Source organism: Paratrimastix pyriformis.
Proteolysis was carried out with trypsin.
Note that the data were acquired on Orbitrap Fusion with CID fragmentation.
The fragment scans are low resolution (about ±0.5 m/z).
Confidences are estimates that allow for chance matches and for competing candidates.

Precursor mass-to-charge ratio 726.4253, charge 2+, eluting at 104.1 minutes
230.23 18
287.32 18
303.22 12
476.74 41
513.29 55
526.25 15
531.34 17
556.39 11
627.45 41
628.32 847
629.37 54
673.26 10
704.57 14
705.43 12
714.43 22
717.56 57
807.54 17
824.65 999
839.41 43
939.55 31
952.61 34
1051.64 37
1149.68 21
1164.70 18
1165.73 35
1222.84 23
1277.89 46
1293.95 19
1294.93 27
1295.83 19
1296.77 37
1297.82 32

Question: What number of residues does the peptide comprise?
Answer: Residues: 11.

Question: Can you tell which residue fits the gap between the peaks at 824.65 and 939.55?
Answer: The gap amounts to 114.90; the matching residue is aspartate (D) at residue mass 115.03.

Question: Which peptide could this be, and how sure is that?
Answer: [+229.1629]-GPEDPNLVLLR
Reliability: 99%
Not ruled out: n/a

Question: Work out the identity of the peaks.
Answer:
- b3, 513.29
- b4, 628.32
- b4+i, 629.37
- precursor-18^2, 717.56
- y7, 824.65
- b6, 839.41
- y8, 939.55
- b7, 952.61
- b9, 1164.70
- y10, 1165.73
- b10, 1277.89